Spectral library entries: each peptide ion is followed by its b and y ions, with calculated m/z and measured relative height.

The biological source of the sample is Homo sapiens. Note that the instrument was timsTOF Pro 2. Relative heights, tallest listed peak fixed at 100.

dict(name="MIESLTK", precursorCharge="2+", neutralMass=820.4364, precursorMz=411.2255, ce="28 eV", data=[(245.132, 16, "b2"), (248.160, 26, "y2"), (361.245, 22, "y3"), (374.174, 4, "b3"), (448.277, 47, "y4"), (461.206, 15, "b4"), (577.319, 100, "y5"), (690.403, 39, "y6")])

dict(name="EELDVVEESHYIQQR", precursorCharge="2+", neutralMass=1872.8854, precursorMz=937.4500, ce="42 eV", data=[(303.178, 58, "y2"), (431.236, 19, "y3"), (487.203, 69, "b4"), (544.320, 21, "y4"), (586.272, 100, "b5"), (685.340, 83, "b6"), (707.383, 25, "y5"), (814.383, 19, "b7"), (844.442, 44, "y6"), (931.474, 46, "y7"), (1030.458, 38, "b9"), (1189.560, 19, "y9")])

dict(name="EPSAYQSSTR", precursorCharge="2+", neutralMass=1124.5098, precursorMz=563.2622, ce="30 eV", data=[(314.135, 38, "b3"), (363.199, 30, "y3"), (385.172, 18, "b4"), (450.231, 67, "y4"), (578.289, 100, "y5"), (676.294, 12, "b6"), (741.353, 56, "y6"), (812.390, 29, "y7"), (899.422, 37, "y8")])

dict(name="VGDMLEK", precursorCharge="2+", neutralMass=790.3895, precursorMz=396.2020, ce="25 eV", data=[(272.124, 22, "b3"), (276.155, 16, "y2"), (389.239, 36, "y3"), (403.165, 7, "b4"), (520.280, 20, "y4"), (635.307, 12, "y5"), (645.291, 9, "b6"), (692.328, 100, "y6")])

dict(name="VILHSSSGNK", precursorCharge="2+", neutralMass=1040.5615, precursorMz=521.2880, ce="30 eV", data=[(213.160, 100, "b2"), (318.177, 21, "y3"), (326.244, 26, "b3"), (405.209, 36, "y4"), (463.303, 23, "b4"), (492.241, 48, "y5"), (550.335, 52, "b5"), (579.273, 68, "y6"), (716.332, 78, "y7"), (724.399, 10, "b7"), (781.420, 10, "b8"), (829.416, 49, "y8"), (895.463, 42, "b9"), (942.500, 25, "y9")])

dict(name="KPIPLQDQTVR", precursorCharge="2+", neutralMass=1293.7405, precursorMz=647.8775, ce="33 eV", data=[(274.187, 46, "y2"), (339.239, 51, "b3"), (436.292, 62, "b4"), (503.294, 84, "y4"), (618.321, 69, "y5"), (746.379, 36, "y6"), (792.461, 71, "b7"), (859.463, 23, "y7"), (956.516, 100, "y8"), (1069.600, 38, "y9"), (1166.653, 21, "y10")])

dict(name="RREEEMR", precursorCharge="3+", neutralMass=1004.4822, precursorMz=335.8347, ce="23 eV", data=[(286.151, 56, "b4 2+"), (306.159, 100, "y2"), (350.672, 65, "b5 2+"), (416.193, 10, "b6 2+"), (425.198, 64, "y6 2+"), (435.202, 55, "y3"), (564.245, 24, "y4"), (571.295, 51, "b4"), (693.287, 46, "y5")])

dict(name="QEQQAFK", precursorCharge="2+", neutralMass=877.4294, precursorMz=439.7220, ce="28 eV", data=[(258.108, 53, "b2"), (294.181, 100, "y2"), (365.218, 58, "y3"), (386.167, 45, "b3"), (493.277, 59, "y4"), (514.226, 35, "b4"), (621.336, 90, "y5"), (750.378, 29, "y6")])

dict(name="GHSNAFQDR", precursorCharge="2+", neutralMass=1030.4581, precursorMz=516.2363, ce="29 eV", data=[(282.120, 25, "b3"), (290.146, 13, "y2"), (396.163, 14, "b4"), (418.204, 8, "y3"), (467.200, 17, "b5"), (565.273, 21, "y4"), (614.268, 12, "b6"), (636.310, 21, "y5"), (750.353, 15, "y6"), (837.385, 100, "y7"), (857.354, 3, "b8")])